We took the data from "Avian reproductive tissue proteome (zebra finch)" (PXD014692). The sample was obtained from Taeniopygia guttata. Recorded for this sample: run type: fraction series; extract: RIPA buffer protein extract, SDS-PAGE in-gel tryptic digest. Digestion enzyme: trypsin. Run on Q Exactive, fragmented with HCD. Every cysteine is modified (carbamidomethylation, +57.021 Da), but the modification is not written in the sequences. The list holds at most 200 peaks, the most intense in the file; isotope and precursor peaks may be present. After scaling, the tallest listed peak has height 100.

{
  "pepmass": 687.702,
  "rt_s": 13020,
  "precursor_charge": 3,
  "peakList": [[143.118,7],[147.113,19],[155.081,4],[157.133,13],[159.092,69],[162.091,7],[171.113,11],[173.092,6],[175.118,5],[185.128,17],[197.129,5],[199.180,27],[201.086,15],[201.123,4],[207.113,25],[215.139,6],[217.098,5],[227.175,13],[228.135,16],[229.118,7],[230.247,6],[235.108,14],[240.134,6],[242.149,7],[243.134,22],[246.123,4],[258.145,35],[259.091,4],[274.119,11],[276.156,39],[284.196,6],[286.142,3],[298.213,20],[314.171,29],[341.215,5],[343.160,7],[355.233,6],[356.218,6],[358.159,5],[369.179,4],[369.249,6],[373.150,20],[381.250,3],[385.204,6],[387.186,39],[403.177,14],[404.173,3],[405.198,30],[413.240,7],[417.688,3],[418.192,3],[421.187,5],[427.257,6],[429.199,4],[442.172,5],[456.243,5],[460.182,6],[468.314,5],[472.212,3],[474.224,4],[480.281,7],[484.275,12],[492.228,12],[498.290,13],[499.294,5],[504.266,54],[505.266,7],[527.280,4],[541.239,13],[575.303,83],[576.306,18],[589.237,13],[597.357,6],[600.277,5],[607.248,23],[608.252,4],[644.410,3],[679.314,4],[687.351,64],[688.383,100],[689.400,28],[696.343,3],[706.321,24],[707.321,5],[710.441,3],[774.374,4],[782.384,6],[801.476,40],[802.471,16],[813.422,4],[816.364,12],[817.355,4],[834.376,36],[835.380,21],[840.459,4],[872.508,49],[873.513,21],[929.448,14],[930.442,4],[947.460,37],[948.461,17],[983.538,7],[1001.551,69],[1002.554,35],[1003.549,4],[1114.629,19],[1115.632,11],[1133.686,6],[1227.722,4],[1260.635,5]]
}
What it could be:
- FSWADVQLIEAILAVEEK (prob. 0.99)
Calculated mass: 2060.0830 Da
Cleavages seen: 15 of 17
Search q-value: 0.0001
From protein: glutathione transferase (LOC100218258, H0ZRL7)
Protein positions: 153-170
Species: Taeniopygia guttata
Order taken from the database: F1-S2
Fragment matches:
575.303: y5
159.092: imm. W
1001.551: y9
504.266: y4
872.508: y8
801.476: y7
276.156: y2
387.186: y3-H2O
947.460: b8
834.376: b7
1002.554: y9 M+1
258.145: y2-H2O
405.198: y3
314.171: internal IEA
199.180: internal LI-CO
207.113: a2
706.321: b6
607.248: b5
243.134: internal IE
873.513: y8 M+1
835.380: b7 M+1
298.213: internal AIL
373.150: internal WAD
1114.629: y10
147.113: y1
576.306: y5 M+1
185.128: internal AI
948.461: b8 M+1
228.135: internal VQ
201.086: internal EA
403.177: b3-H2O
235.108: b2
929.448: b8-H2O
157.133: internal AI-CO
589.237: b5-H2O
227.175: internal LI
492.228: b4
816.364: b7-H2O
484.275: internal QLIE
171.113: internal AV
1115.632: y10 M+1
274.119: internal SW
229.118: internal VE
343.160: internal DVQ
413.240: internal LAVE
143.118: internal AV-CO
983.538: y9-H2O
505.266: y4 M+1
242.149: internal QL
355.233: internal QLI
427.257: internal LIEA
284.196: internal LAV
173.092: internal EA-CO
356.218: internal LIE
369.249: internal AILA
215.139: internal IE-CO
460.182: internal SWAD
341.215: internal VQL
358.159: internal VEE
456.243: internal DVQL
707.321: b6 M+1
1260.635: b11
421.187: b3
217.098: b2-H2O
201.123: internal VE-CO
429.199: internal AVEE
1003.549: y9 M+2
608.252: b5 M+1
246.123: internal SW-CO
1227.722: y11
817.355: b7-NH3
259.091: internal EE
286.142: internal ADV